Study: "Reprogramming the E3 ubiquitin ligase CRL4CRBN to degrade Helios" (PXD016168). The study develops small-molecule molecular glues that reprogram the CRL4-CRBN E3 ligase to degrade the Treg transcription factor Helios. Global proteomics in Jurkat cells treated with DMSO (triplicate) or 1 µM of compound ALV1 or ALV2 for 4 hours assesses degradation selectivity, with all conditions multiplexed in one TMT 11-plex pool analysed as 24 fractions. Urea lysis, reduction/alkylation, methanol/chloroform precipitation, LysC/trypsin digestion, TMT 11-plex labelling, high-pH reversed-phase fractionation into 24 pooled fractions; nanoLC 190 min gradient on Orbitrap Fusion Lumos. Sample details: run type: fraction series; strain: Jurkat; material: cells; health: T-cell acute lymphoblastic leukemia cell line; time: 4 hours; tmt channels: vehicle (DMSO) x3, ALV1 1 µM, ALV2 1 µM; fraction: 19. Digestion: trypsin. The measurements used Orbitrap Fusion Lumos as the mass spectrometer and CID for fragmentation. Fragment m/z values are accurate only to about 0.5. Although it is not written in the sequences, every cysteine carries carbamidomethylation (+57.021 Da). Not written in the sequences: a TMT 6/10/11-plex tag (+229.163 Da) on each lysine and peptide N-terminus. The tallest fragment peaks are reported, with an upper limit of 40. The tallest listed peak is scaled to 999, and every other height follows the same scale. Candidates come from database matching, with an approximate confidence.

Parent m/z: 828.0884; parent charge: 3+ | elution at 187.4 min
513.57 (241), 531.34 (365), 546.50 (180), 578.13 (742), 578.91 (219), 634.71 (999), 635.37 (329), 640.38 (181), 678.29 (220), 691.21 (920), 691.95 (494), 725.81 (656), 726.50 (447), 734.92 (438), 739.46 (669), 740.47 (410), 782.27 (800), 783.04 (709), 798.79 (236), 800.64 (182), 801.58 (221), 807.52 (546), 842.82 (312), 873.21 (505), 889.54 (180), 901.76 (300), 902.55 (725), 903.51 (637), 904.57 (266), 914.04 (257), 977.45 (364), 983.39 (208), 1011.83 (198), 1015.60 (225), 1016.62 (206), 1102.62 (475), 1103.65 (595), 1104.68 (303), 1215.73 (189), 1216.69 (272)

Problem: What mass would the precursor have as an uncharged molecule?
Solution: 2481.243 Da, which is the difference m/z − 1.00728 multiplied by 3.

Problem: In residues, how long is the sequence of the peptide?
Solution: Residue count: 20.

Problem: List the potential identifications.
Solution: EGDM[+15.9949]PIHELLSLYGYGSTVR
Confidence in the match: confident
Alternatives: none

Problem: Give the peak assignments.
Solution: 634.71 [b9^2], 691.21 [b10^2], 578.13 [b8^2], 902.55 [y8], 739.46 [y7], 1102.62 [y10], 740.47 [y7 iso1], 531.34 [b3], 513.57 [b7^2], 1015.60 [y9], 678.29 [b4], 1215.73 [y11]

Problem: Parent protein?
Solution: Mesoderm induction early response protein 1 (MIER1, Q8N108), residues 61 to 80.

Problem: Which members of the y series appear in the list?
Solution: y7, y8, y9, y10 and y11.

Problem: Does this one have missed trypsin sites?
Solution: None.

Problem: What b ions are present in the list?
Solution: b3, b4, b7, b8, b9 and b10.